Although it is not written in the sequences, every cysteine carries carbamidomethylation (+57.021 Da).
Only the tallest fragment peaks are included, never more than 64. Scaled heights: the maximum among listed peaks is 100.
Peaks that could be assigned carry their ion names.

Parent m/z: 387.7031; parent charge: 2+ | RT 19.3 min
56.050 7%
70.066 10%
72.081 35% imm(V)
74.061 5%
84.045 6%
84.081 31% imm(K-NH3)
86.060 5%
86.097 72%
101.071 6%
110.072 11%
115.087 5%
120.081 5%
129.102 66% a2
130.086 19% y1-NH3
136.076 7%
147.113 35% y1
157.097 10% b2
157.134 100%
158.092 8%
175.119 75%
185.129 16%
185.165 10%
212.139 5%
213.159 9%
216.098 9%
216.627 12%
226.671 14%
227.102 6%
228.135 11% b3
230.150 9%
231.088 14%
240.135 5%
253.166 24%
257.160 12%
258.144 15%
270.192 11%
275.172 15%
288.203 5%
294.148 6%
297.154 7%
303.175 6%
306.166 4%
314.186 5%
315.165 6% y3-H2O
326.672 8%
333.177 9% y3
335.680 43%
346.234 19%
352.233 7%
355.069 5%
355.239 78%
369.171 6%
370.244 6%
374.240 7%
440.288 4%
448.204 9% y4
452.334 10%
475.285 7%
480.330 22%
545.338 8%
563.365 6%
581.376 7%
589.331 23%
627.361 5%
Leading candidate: VGAVN[Deamidated]ADK
Match probability: 75%
Other contenders: other (prob. 25%)
Measured neutral mass: 773.392 Da

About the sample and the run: The sample analysed here came from Mus musculus. Conditions of this sample: strain: C57BL/6; material: jejunum enterocytes. Digest: trypsin. These are HCD spectra.